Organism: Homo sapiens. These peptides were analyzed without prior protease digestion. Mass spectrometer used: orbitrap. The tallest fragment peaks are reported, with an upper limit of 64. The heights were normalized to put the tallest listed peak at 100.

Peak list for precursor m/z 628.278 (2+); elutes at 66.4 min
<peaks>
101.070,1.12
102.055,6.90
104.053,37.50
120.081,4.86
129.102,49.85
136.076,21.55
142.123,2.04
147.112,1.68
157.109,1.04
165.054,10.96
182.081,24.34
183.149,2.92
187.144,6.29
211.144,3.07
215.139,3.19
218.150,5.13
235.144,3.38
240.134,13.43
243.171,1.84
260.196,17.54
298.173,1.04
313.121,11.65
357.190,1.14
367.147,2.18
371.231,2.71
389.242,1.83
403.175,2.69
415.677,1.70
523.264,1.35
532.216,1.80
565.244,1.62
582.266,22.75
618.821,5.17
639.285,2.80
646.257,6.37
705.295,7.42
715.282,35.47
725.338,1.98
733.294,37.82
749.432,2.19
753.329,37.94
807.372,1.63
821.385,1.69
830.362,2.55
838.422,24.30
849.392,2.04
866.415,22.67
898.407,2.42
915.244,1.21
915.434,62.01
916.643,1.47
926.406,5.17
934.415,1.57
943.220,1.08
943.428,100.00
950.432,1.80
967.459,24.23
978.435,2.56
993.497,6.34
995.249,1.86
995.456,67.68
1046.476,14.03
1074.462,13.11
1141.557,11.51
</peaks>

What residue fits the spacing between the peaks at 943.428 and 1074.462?
The distance between the peaks is 131.034, which fits the residue mass of methionine (M), 131.040.

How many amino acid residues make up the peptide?
10 residues long.

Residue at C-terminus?
Tyrosine (Y)

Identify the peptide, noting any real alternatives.
RMDENSPLMY
Confidence in the match: 0.99

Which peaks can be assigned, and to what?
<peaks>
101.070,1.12 unassigned
102.055,6.90 immonium E
104.053,37.50 immonium M
120.081,4.86 unassigned
129.102,49.85 unassigned
136.076,21.55 immonium Y
142.123,2.04 unassigned
147.112,1.68 unassigned
157.109,1.04 unassigned
165.054,10.96 unassigned
182.081,24.34 y1
183.149,2.92 unassigned
187.144,6.29 unassigned
211.144,3.07 unassigned
215.139,3.19 unassigned
218.150,5.13 unassigned
235.144,3.38 unassigned
240.134,13.43 unassigned
243.171,1.84 unassigned
260.196,17.54 unassigned
298.173,1.04 internal SPL
313.121,11.65 y2
357.190,1.14 unassigned
367.147,2.18 b6++
371.231,2.71 unassigned
389.242,1.83 unassigned
403.175,2.69 b3
415.677,1.70 b7++
523.264,1.35 y4
532.216,1.80 b4
565.244,1.62 unassigned
582.266,22.75 unassigned
618.821,5.17 unassigned
639.285,2.80 unassigned
646.257,6.37 b5
705.295,7.42 a6
715.282,35.47 b6-H2O
725.338,1.98 unassigned
733.294,37.82 b6
749.432,2.19 unassigned
753.329,37.94 unassigned
807.372,1.63 unassigned
821.385,1.69 unassigned
830.362,2.55 unassigned
838.422,24.30 unassigned
849.392,2.04 unassigned
866.415,22.67 unassigned
898.407,2.42 unassigned
915.244,1.21 unassigned
915.434,62.01 a8
916.643,1.47 unassigned
926.406,5.17 b8-NH3
934.415,1.57 unassigned
943.220,1.08 unassigned
943.428,100.00 b8
950.432,1.80 unassigned
967.459,24.23 unassigned
978.435,2.56 unassigned
993.497,6.34 unassigned
995.249,1.86 unassigned
995.456,67.68 unassigned
1046.476,14.03 a9
1074.462,13.11 b9
1141.557,11.51 unassigned
</peaks>

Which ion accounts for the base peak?
At m/z 943.428 the ion is b8, which denotes the first 8 residues (RMDENSPL), charge 1+.

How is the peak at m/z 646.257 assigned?
m/z: 646.257 | Ion: b5 | Description: the first 5 residues (RMDEN), charge 1+

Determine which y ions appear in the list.
y1, y2 and y4.